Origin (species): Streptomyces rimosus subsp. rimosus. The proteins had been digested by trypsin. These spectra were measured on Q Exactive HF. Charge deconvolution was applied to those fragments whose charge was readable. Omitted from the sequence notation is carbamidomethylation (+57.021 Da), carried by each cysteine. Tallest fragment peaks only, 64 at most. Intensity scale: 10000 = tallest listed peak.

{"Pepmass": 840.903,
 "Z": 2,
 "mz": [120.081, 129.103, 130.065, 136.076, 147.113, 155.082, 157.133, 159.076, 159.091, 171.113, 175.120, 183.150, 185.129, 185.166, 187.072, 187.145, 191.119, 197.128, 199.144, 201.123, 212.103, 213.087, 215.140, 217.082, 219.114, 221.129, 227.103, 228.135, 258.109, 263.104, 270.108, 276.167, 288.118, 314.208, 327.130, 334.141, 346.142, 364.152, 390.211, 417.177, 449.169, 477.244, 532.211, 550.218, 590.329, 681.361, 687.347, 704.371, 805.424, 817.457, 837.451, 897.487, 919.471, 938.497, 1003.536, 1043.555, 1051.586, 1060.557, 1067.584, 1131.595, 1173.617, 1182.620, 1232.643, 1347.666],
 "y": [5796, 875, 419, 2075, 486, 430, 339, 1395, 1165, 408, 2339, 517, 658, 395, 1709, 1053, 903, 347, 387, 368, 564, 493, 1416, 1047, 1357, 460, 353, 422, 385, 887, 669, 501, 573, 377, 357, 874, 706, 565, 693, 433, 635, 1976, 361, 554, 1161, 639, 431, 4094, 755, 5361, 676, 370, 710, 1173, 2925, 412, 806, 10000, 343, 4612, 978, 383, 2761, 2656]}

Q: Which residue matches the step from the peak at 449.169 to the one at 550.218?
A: The step is 101.049; threonine (T) has residue mass 101.048 and matches it.

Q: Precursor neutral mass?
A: That works out to 1679.791 Da: (m/z − 1.00728) × 2.

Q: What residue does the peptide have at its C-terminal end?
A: It is arginine (R).

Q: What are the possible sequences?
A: DAFDTAGWLNLSNTR 99%

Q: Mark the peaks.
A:
m/z 120.081: imm. F
m/z 159.076: a2
m/z 159.091: imm. W
m/z 175.120: y1
m/z 187.072: b2
m/z 191.119: internal-AF-28
m/z 201.123: internal-LS
m/z 217.082: internal-DT
m/z 219.114: internal-AF
m/z 228.135: internal-LN
m/z 263.104: internal-FD
m/z 270.108: internal-DTA-18
m/z 276.167: y2
m/z 288.118: internal-DTA
m/z 334.141: b3
m/z 346.142: internal-FDT-18
m/z 364.152: internal-FDT
m/z 390.211: y3
m/z 449.169: b4
m/z 477.244: y4
m/z 532.211: b5-18
m/z 550.218: b5
m/z 590.329: y5
m/z 687.347: y6-17
m/z 704.371: y6
m/z 817.457: y7
m/z 1003.536: y8
m/z 1060.557: y9
m/z 1131.595: y10
m/z 1232.643: y11
m/z 1347.666: y12

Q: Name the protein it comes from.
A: Phosphodiesterase YaeI (SRIMR7_17860, A0ABY3Z2P6), residues 157 to 171.